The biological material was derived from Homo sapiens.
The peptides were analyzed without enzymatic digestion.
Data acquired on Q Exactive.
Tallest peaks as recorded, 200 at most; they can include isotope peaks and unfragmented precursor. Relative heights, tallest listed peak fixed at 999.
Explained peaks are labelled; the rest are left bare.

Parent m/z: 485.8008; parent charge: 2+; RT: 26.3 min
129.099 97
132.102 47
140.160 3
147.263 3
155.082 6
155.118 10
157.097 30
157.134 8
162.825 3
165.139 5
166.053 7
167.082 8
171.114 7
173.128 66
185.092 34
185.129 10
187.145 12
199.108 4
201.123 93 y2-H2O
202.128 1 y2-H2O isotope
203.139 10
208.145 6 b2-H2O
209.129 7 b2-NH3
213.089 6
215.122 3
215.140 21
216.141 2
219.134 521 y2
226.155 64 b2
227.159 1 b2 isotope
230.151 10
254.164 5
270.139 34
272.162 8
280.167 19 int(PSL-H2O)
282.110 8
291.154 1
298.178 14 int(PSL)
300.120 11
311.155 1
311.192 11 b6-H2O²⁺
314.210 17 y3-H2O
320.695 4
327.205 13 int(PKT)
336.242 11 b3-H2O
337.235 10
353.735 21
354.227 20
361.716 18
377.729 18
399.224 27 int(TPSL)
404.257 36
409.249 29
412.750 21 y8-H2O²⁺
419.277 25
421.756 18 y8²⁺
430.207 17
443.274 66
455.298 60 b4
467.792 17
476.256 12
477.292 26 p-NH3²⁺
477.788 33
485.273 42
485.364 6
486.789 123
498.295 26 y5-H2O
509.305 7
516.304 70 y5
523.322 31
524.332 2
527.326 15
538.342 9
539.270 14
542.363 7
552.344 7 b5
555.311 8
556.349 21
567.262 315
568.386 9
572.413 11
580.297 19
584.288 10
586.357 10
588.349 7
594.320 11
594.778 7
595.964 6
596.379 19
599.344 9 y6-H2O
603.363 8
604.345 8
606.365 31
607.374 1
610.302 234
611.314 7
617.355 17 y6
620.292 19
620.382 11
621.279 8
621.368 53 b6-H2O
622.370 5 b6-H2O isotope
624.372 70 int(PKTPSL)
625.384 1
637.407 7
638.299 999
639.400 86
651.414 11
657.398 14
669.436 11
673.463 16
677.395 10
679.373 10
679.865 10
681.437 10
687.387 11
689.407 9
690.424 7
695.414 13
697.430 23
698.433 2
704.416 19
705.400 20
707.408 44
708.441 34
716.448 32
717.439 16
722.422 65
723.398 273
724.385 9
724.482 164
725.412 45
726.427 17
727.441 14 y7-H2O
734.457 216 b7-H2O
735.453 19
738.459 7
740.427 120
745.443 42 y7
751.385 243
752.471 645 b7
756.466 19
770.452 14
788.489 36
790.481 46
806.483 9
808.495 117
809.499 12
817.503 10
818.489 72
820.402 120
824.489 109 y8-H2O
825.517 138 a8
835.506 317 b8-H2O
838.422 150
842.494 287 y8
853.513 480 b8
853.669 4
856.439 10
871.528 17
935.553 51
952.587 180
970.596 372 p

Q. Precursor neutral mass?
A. 969.587 Da, where the mass equals 2 times (m/z − 1.00728).

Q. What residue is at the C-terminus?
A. That is valine (V).

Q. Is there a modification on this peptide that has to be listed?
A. Negative.

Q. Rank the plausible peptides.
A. KPKTPSLTV, probability 99%
Looks chimeric with: SPDTKKIAL, charge 2, m/z 486.79; its peaks: y1 (132.10), b2 (185.09), y2 (203.14), b3 (300.12), y5 (572.41), y6 (673.46), y7 (788.49)